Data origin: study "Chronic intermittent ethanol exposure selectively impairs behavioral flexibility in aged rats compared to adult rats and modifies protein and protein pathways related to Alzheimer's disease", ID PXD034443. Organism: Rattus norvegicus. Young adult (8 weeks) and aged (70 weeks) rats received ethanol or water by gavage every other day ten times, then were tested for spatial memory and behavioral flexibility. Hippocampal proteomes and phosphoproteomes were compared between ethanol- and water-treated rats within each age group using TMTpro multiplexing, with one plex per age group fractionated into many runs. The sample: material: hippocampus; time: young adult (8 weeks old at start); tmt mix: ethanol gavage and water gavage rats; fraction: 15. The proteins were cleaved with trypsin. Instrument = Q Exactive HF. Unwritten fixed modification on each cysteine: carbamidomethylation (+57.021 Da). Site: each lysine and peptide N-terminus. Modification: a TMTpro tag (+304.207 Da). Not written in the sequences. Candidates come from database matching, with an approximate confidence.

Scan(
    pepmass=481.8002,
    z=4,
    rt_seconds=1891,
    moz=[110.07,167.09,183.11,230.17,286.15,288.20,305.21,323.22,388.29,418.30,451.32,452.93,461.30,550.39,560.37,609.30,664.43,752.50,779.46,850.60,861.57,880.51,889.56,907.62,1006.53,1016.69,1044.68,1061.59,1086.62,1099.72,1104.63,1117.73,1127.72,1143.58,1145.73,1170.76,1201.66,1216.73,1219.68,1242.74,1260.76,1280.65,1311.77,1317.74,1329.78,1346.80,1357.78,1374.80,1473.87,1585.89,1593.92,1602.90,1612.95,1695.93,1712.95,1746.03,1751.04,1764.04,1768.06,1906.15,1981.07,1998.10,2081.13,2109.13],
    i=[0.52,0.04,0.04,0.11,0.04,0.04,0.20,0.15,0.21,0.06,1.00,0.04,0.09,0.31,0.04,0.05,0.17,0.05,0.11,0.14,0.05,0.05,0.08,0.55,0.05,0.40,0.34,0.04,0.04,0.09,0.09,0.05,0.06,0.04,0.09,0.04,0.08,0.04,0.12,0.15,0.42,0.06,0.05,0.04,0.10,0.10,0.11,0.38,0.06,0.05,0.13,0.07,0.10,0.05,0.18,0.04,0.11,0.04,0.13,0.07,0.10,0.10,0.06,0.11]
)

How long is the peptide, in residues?
The peptide has 9 residues.

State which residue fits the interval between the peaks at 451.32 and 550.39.
Delta = 99.07; match: valine (V) (residue mass 99.07).

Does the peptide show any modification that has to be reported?
None to report.

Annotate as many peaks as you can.
y(1) at 451.32, y(2) at 550.39, y(3) at 664.43, y(4) at 779.46, y(5) at 880.51, b(1) at 418.30, b(2) at 850.60, b(3) at 907.62, b(4) at 1044.68, b(5) at 1145.73, b(6) at 1260.76, b(7) at 1374.80, b(8) at 1473.87, b(5)-H2O at 1127.72, b(6)-H2O at 1242.74, b(7)-NH3 at 1357.78, a(4) at 1016.69, a(5) at 1117.73, a(7) at 1346.80, H immonium at 110.07, whole tag at 305.21

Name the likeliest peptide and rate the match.
#1 LKGHTDNVK (0.99)

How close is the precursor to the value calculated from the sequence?
Expected m/z 481.8004; deviation -0.3 ppm.

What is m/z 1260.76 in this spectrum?
The ion b(6) accounts for m/z 1260.76: the first 6 residues (LKGHTD), charge 1+.

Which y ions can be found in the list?
y1, y2, y3, y4 and y5.